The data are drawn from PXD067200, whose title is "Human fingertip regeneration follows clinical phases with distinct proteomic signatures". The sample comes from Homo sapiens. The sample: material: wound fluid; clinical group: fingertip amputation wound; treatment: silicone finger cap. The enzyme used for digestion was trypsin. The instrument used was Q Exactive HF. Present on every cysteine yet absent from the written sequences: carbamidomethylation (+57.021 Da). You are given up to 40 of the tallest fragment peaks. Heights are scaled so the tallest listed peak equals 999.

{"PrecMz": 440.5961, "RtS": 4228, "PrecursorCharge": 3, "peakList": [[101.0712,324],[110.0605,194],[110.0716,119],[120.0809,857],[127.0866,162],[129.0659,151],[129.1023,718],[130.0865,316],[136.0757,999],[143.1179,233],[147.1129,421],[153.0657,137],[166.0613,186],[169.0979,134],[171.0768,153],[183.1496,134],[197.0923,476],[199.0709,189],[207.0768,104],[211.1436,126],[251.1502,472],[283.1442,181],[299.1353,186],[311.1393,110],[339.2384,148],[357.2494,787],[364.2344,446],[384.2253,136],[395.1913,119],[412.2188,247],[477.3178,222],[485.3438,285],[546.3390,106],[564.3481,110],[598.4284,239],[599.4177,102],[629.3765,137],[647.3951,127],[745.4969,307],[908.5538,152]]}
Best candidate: (+26.02)-QSGLYFIKPLK
Assignment confidence: 40%
Measured neutral mass: 1318.766 Da
Annotated peaks: imm(Q) at 101.07 | imm(F) at 120.08 | a1 at 127.09 | y1-H2O at 129.10 | y1-NH3 at 130.09 | imm(Y) at 136.08 | y1 at 147.11 | internal PL-CO at 183.15 | internal PL at 211.14 | internal YF-CO at 283.14 | b3 at 299.14 | internal YF at 311.14 | y3-H2O at 339.24 | y3 at 357.25 | a4 at 384.23 | b4-NH3 at 395.19 | b4 at 412.22 | y4 at 485.34 | y5 at 598.43 | y6 at 745.50 | y7 at 908.55